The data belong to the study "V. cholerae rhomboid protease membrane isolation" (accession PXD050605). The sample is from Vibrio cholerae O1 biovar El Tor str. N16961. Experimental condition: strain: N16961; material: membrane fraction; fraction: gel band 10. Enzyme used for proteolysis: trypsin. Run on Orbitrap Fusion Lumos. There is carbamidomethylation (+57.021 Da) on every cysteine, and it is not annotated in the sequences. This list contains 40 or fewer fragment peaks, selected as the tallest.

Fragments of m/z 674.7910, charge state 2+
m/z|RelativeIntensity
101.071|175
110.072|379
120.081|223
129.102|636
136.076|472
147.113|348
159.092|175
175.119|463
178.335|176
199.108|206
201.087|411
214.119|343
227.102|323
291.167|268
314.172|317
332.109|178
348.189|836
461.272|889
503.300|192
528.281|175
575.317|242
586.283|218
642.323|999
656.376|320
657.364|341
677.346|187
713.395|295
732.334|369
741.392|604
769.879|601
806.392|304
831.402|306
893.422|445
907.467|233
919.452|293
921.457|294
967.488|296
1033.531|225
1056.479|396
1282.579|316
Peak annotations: 175.119 y1 | 732.334 y6 | 831.402 y7 | 332.109 b3 | 159.092 imm. W | 101.071 imm. Q
Assignment: SEDWVEEGQNR
Estimated probability: 0.90
Modifications: none; Calculated monoisotopic mass: 1347.5691 Da; Protein's organism: Vibrio cholerae